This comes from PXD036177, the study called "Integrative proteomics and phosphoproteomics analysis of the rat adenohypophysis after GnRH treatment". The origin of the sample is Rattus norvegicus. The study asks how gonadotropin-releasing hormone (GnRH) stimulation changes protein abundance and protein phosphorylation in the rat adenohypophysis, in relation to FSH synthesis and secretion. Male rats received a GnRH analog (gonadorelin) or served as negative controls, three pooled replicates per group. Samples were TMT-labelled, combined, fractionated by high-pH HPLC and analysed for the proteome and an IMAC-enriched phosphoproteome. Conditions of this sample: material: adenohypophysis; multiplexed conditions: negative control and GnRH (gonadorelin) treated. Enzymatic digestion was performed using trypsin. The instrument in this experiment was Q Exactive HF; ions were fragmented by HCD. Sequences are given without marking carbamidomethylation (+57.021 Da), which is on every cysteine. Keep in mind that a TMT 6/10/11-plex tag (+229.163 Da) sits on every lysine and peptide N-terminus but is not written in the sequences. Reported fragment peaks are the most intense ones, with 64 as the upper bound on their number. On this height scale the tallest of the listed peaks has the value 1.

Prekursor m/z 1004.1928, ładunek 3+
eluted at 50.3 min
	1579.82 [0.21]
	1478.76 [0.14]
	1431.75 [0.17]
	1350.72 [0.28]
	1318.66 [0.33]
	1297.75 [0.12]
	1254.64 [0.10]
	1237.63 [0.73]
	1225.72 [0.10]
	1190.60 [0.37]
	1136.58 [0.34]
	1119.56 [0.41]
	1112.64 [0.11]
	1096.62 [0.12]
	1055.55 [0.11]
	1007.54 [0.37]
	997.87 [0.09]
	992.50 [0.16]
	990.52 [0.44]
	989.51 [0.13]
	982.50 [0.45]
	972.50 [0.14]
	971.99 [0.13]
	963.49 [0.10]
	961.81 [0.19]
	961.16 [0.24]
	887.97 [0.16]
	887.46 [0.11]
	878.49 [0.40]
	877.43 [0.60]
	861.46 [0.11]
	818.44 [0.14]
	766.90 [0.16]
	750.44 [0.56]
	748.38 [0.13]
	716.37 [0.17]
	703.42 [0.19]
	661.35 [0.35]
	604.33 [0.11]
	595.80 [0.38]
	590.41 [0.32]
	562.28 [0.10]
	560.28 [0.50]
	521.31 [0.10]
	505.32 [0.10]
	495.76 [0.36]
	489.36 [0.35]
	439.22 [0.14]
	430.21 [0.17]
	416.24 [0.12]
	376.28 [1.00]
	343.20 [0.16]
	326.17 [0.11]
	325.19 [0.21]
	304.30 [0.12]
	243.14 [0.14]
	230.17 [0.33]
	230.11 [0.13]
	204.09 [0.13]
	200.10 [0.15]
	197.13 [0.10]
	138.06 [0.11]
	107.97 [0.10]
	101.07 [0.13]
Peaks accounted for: 376.28 y1+ +K | 489.36 y2+ +L | 590.41 y3+ +T | 750.44 y4+ +C | 878.49 y5+ +Q | 1007.54 y6+ +E | 1136.58 y7+ +E | 1237.63 y8+ +T | 1350.72 y9+ +L | 1478.76 y10+ +Q | 1579.82 y11+ +T | 562.28 b3+ +M(+15.99)GQ | 661.35 b4+ +V | 748.38 b5+ +S | 877.43 b6+ +E | 990.52 b7+ +L | 1119.56 b8+ +E | 1190.60 b9+ +A | 1318.66 b10+ +Q | 1431.75 b11+ +L | 861.46 y5-NH3+ | 495.76 y6-NH3++ | 560.28 y7-NH3++ | 972.50 b7-H2O+ | 1055.55 b8-CH4SO+ | 200.10 int(AQ) | 230.11 int(TQ) | 243.14 int(EL) | 325.19 int(QLT-H2O) | 343.20 int(QLT) | 101.07 imm(Q) | 230.17 intact tag
Candidate sequences:
1. M(+15.99)GQVSELEAQLTQLTEEQCTLK - almost certain, 99%
PTMs: oxidation on M1
Molecular formula: C121[13C]8H218N30[15N]2O45S2
Theoretical neutral mass: 3009.5404 Da
Matched intensity: 68%
Protein match: Golgin subfamily A member 4 (Golga4, Q5U4E6)
Measured neutral mass: 3009.557 Da
Residues the ladder does not order: M1-Q3